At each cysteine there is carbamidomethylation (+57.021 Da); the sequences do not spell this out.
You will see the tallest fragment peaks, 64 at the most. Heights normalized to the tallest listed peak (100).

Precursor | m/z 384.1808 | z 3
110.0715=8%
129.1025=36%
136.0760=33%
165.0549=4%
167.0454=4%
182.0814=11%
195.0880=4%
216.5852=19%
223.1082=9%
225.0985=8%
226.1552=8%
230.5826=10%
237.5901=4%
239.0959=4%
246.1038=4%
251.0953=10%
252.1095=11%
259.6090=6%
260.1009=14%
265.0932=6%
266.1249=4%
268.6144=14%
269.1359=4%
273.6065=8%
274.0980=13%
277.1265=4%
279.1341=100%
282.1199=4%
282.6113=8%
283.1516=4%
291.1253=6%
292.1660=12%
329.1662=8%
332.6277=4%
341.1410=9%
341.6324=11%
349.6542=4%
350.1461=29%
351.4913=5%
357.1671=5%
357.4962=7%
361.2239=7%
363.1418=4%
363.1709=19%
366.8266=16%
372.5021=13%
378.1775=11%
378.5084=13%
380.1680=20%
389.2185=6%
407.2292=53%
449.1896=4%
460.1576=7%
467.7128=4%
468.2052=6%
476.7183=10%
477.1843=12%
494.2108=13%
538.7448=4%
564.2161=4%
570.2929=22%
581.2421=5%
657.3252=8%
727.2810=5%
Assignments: {"182.0814": "y1", "279.1341": "y2", "407.2292": "y3", "570.2929": "y4", "657.3252": "y5", "329.1662": "y5²⁺", "252.1095": "b3", "380.1680": "b4", "494.2108": "b5", "581.2421": "b6", "291.1253": "b6²⁺", "389.2185": "y3-H2O", "538.7448": "y9-NH3²⁺", "363.1418": "b4-NH3", "477.1843": "b5-NH3", "239.0959": "b5-NH3²⁺", "564.2161": "b6-NH3", "282.1199": "b6-H2O²⁺", "282.6113": "b6-NH3²⁺", "727.2810": "b7-NH3", "476.7183": "b9-NH3²⁺", "378.1775": "parent-H2O³⁺", "378.5084": "parent-NH3³⁺", "195.0880": "internal GH", "226.1552": "internal KP", "266.1249": "internal HQ", "292.1660": "internal YK", "110.0715": "imm(H)", "136.0760": "imm(Y)"}
First choice: GGHQNSYKPY, 0.99
Mods: none | Formula: C51H71N15O16 | Monoisotopic mass: 1149.5203 Da | Error: +0.2 ppm | Observed mass: 1149.521 Da

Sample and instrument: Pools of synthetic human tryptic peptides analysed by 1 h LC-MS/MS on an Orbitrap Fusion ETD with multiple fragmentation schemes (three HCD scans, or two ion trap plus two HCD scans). Which fragmentation method? HCD. Sample: chemically synthesised peptides.